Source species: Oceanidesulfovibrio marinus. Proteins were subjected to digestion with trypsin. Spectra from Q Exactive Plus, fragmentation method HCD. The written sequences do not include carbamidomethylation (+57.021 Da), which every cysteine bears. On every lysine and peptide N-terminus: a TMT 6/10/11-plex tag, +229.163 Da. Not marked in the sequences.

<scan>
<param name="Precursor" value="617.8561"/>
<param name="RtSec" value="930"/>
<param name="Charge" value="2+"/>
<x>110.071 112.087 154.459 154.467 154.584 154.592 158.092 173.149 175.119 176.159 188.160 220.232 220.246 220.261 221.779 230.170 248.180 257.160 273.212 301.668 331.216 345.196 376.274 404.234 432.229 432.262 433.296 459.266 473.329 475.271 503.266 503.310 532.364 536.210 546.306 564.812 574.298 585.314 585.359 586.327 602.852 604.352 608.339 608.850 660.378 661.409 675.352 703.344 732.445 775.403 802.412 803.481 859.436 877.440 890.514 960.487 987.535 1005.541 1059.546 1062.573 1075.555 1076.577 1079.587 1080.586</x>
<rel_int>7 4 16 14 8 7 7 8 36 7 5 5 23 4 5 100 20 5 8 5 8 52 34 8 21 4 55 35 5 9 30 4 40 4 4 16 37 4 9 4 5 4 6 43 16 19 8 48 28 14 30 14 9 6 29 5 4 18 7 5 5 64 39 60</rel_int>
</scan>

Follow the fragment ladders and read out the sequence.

Given a precursor m/z of 617.8561 and a charge of 2+, the neutral mass equals 1233.698 Da.

y fragments, read from the C-terminus, starting with one water and one proton (19.018):
y1 376.274: +357.256 = K(+229.16)
y2 433.296: +57.022 = G
y3 532.364: +99.068 = V
y4 661.409: +129.045 = E
y5 732.445: +71.036 = A
y6 803.481: +71.036 = A
y7 890.514: +87.033 = S
Final y -> MH+: 344.19 = D with the terminal +229.16

Starting from a proton (1.007), the b series reads from the N-terminus:
b1 345.196: +344.189 = D with the terminal +229.16
b2 432.229: +87.033 = S
b3 503.266: +71.037 = A
b4 574.298: +71.032 = A
b5 703.344: +129.046 = E
b6 802.412: +99.068 = V
b7 859.436: +57.024 = G
MH+ less water exceeds the last b ion by 357.26, corresponding to K(+229.16)

Result: DSAAEVGK, 1233.697 Da (calculated).

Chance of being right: 99%
Ion assignments: 230.170 is cleaved tag; 345.196 is b1; 376.274 is y1; 404.234 is a2; 432.229 is b2; 433.296 is y2; 475.271 is a3; 503.266 is b3; 532.364 is y3; 546.306 is a4; 574.298 is b4; 608.850 is p-H2O^2+; 661.409 is y4; 675.352 is a5; 703.344 is b5; 732.445 is y5; 802.412 is b6; 803.481 is y6; 859.436 is b7; 890.514 is y7
Another precursor seems to contribute: TTLDDGQVR/2 at m/z 617.34, with 175.119 is y1; 432.262 is b2; 459.266 is y4; 660.378 is b4; 775.403 is b5; 960.487 is b7; 1059.546 is b8